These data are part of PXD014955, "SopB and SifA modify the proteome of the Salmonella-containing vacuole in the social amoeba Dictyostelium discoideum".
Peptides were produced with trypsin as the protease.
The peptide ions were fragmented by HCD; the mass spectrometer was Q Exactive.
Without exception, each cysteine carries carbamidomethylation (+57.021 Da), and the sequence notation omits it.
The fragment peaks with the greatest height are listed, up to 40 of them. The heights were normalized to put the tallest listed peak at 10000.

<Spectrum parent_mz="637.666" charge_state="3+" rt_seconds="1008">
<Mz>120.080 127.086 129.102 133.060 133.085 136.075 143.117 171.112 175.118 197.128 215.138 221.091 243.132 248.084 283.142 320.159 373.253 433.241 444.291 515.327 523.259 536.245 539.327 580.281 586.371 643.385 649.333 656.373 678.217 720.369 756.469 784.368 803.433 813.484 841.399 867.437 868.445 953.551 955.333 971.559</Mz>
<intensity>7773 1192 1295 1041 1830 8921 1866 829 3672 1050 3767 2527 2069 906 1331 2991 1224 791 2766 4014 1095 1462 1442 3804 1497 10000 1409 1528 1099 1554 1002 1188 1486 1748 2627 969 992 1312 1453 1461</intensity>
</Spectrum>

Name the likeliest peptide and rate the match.
YGVISM(+15.99)CIGTGLGAAAVVR
Confidence in the match: 99%

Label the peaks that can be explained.
ion	m/z
immonium Y	136.08
int IG-CO	143.12
int IG	171.11
y1	175.12
b2	221.09
b3	320.16
y3	373.25
b4	433.24
y4	444.29
y5	515.33
y7	643.39
y8	756.47
y9	813.48
y11-H2O	953.55
y11	971.56